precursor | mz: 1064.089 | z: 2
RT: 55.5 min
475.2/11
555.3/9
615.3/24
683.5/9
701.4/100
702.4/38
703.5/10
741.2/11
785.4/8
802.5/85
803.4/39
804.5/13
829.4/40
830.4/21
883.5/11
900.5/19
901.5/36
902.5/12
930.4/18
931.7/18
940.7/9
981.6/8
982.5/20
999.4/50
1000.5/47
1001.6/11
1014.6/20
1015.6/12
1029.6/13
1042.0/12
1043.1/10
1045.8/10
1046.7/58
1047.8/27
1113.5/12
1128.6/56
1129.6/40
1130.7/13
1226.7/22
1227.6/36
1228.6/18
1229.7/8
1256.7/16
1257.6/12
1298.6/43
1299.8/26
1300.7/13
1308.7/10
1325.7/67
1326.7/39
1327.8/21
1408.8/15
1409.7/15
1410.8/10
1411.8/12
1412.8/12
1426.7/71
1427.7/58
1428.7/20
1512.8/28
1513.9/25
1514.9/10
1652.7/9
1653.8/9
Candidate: KLGSNDTLAVNIVTPENITK
Certainty: 0.99
Not ruled out: none
Matched intensity: 74%
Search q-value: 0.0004
Measured neutral mass: 2126.163 Da
Order taken from the database: K1-D6, P15-E16, N17-I18, T19-K20
Matched peaks: 475.2 y4, 615.3 b6, 701.4 y6, 702.4 y6 isotope, 785.4 y7-NH3, 802.5 y7, 803.4 y7 isotope, 829.4 b8, 830.4 b8 isotope, 883.5 y8-H2O or b9-NH3, 900.5 b9, 901.5 y8, 902.5 y8 isotope, 940.7 b18^2, 981.6 b10-H2O, 982.5 b10-NH3, 999.4 b10, 1014.6 y9, 1015.6 y9 isotope, 1113.5 b11, 1128.6 y10, 1129.6 y10 isotope, 1226.7 b12, 1227.6 y11, 1228.6 y11 isotope, 1298.6 y12, 1299.8 y12 isotope, 1308.7 b13-NH3, 1325.7 b13, 1326.7 b13 isotope, 1408.8 b14-H2O, 1411.8 y13, 1412.8 y13 isotope, 1426.7 b14, 1427.7 b14 isotope, 1512.8 y14, 1513.9 y14 isotope, 1652.7 b16, 1653.8 b16 isotope

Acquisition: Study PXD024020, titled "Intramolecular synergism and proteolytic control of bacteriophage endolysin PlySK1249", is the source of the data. The study covers Streptococcus agalactiae FSL S3-026 and Streptococcus dysgalactiae subsp. equisimilis SK1249. The protease here was trypsin. Fragment masses are of low resolution, good to about 0.5 m/z.